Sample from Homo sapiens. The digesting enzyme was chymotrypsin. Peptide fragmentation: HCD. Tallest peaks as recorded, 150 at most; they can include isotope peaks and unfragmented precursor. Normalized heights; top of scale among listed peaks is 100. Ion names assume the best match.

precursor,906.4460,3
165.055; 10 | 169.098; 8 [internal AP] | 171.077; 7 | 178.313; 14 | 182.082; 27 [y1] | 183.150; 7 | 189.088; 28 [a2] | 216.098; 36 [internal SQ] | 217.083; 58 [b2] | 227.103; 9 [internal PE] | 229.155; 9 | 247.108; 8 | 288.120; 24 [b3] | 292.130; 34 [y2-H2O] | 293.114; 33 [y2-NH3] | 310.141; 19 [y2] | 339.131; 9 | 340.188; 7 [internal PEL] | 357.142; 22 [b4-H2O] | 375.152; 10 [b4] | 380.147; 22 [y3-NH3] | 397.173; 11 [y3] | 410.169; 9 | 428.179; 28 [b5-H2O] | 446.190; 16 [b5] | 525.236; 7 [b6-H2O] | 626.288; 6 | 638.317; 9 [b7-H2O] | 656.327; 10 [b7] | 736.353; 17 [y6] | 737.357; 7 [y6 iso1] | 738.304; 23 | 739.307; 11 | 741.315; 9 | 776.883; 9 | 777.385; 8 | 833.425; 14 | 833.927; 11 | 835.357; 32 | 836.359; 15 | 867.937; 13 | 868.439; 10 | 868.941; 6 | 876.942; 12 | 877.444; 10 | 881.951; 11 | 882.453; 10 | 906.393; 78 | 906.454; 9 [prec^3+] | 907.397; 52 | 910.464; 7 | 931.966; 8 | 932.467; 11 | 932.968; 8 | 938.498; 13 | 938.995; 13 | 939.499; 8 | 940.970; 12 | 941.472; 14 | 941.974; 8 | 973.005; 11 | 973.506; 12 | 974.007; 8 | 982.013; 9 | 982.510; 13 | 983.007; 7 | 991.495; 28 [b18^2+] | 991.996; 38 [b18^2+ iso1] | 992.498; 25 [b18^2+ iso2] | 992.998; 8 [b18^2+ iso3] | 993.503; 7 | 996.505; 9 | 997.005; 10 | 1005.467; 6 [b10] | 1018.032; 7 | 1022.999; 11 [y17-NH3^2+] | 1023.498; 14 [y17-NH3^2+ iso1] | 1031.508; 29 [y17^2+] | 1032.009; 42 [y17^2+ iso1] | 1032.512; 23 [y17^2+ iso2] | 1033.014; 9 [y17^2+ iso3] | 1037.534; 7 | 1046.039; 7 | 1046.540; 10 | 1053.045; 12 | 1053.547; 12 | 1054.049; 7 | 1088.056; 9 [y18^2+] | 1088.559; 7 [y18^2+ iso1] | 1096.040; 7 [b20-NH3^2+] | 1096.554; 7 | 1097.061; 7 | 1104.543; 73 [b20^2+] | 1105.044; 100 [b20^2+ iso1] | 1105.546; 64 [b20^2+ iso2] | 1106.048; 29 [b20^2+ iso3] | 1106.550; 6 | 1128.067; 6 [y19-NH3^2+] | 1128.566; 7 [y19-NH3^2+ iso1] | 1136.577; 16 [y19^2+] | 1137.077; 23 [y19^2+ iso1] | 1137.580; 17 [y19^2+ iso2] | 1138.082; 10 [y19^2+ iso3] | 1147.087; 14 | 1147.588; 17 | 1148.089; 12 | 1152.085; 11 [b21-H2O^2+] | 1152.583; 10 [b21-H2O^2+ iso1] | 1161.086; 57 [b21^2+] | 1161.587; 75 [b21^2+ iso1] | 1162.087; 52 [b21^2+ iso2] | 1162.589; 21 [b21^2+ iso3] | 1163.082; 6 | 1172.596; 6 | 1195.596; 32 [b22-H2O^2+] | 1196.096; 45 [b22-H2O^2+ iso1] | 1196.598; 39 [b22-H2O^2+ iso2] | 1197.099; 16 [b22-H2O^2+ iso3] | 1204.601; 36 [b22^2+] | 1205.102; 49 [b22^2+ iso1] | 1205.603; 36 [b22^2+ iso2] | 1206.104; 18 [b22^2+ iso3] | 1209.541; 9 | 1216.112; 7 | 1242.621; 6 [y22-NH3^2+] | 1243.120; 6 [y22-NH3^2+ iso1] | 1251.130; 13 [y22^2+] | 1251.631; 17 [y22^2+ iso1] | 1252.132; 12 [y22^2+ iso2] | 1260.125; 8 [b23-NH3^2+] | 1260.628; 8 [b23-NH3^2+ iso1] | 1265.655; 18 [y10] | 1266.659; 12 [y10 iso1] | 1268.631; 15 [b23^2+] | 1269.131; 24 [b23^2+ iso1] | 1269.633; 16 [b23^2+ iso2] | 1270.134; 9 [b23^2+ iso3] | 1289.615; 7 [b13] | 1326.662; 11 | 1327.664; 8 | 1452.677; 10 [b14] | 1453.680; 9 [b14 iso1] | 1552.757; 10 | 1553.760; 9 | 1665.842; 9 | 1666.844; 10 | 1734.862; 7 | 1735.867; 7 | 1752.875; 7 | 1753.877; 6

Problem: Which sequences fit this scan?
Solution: SEASAPIPHDGNLYPRLYPELSQY [confident]